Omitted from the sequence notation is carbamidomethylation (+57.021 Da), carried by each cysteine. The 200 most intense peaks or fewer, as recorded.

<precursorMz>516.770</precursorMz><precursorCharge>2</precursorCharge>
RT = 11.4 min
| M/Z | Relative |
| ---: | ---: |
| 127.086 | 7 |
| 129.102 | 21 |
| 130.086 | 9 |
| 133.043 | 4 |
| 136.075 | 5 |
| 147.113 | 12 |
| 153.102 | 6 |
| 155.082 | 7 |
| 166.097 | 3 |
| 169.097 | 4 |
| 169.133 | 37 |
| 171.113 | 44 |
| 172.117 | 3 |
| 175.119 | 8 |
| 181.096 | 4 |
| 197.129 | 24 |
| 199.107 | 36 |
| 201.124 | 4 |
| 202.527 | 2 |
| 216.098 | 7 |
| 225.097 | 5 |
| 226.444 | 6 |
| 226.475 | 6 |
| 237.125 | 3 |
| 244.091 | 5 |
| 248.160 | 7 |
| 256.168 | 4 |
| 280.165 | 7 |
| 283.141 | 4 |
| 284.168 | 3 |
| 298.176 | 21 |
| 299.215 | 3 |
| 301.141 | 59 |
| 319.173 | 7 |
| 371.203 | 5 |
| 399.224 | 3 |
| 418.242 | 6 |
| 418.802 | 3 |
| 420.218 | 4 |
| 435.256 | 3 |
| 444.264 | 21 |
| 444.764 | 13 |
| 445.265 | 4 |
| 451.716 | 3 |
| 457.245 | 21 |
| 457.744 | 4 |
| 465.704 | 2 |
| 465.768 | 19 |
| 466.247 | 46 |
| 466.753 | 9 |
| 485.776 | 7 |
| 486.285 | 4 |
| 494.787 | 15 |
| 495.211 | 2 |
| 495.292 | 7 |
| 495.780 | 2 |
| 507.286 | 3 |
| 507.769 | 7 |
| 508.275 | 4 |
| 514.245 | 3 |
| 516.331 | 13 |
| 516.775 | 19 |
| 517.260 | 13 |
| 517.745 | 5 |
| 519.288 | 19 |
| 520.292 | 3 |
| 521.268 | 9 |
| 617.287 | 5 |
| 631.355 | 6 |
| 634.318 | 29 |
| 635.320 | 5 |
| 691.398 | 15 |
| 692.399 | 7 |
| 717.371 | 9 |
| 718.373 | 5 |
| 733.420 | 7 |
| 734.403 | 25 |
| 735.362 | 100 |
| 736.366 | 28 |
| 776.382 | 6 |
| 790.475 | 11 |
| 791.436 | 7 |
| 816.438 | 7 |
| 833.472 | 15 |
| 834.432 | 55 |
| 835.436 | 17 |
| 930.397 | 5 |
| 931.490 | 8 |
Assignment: TPVTDTVGSR (99%)
Mods: none
Elemental formula: C42H73N13O17
Theoretical neutral mass: 1031.5247 Da
Backbone bonds with an ion: 8 of 9
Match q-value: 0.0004
Observed mass: 1031.525 Da
Assignments:
| m/z | ion |
|---|---|
| 735.362 | y7 |
| 834.432 | y8 |
| 466.247 | y9++ |
| 171.113 | a2 |
| 169.133 | internal PV-CO |
| 199.107 | b2 |
| 634.318 | y6 |
| 736.366 | y7 isotope |
| 197.129 | internal PV |
| 298.176 | b3 |
| 457.245 | y9-H2O++ |
| 519.288 | y5 |
| 835.436 | y8 isotope |
| 466.753 | y9++ isotope |
| 931.490 | y9 |
| 175.119 | y1 |
| 280.165 | b3-H2O |
| 319.173 | y3 |
| 507.769 | p-H2O++ |
| 418.242 | y4 |
| 617.287 | y6-NH3 |
| 635.320 | y6 isotope |
| 457.744 | y9-H2O++ isotope |
| 508.275 | p-H2O++ isotope |
| 201.124 | internal VT |
| 181.096 | b2-H2O |
| 172.117 | a2 isotope |
| 520.292 | y5 isotope |
| 514.245 | b5 |
| 399.224 | b4 |

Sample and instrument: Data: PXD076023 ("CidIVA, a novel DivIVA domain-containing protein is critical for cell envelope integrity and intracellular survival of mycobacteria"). The sample: organism: Mycobacterium smegmatis; material: cell lysate immunoprecipitate; treatment: anti-FLAG pull-down; time: 12 h growth. Digested with trypsin. Fragmentation: HCD; instrument: orbitrap.